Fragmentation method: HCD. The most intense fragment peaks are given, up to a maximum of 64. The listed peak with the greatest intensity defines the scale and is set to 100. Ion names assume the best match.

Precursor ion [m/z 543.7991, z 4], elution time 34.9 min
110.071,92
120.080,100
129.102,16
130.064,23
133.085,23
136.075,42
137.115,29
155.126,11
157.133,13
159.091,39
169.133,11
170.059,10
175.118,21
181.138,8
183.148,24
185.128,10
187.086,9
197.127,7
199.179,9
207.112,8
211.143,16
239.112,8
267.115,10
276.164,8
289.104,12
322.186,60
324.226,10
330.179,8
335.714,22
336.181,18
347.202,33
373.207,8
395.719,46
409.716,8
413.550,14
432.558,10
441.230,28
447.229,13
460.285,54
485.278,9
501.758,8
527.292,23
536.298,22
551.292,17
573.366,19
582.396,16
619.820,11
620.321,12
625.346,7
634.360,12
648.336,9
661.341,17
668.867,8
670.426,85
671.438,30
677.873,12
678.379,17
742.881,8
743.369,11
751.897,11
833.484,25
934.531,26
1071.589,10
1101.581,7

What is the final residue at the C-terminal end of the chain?
R = arginine.

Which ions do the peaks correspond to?
175.12 -> y1 +R, 276.16 -> y2 +T, 347.20 -> y3 +A, 460.29 -> y4 +L, 573.37 -> y5 +L, 670.43 -> y6 +P, 335.71 -> y6++, 833.48 -> y7 +Y, 934.53 -> y8 +T, 1071.59 -> y9 +H, 536.30 -> y9++, 634.36 -> y11++ +PV, 677.87 -> y12++ +S, 485.28 -> b4, 336.18 -> b5++ +W, 409.72 -> b6++ +F, 501.76 -> b8++ +SP, 1101.58 -> b9 +V, 551.29 -> b9++, 619.82 -> b10++ +H, 413.55 -> b10+++, 447.23 -> b11+++ +T, 330.18 -> y3-NH3, 527.29 -> y9-H2O++, 625.35 -> y11-H2O++, 668.87 -> y12-H2O++, 661.34 -> b11-H2O++, 743.37 -> b12-NH3++, 157.13 -> int LA-CO, 169.13 -> int PV-CO, 183.15 -> int PL-CO, 185.13 -> int LA, 197.13 -> int PV, 211.14 -> int PL, 239.11 -> int HT, 324.23 -> int PLL, 110.07 -> imm H, 120.08 -> imm F, 136.08 -> imm Y, 159.09 -> imm W, 620.32 -> b10++ M+1, 678.38 -> y12++ M+1

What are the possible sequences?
{"RKEAWFSPVHTYPLLATR": "99%"}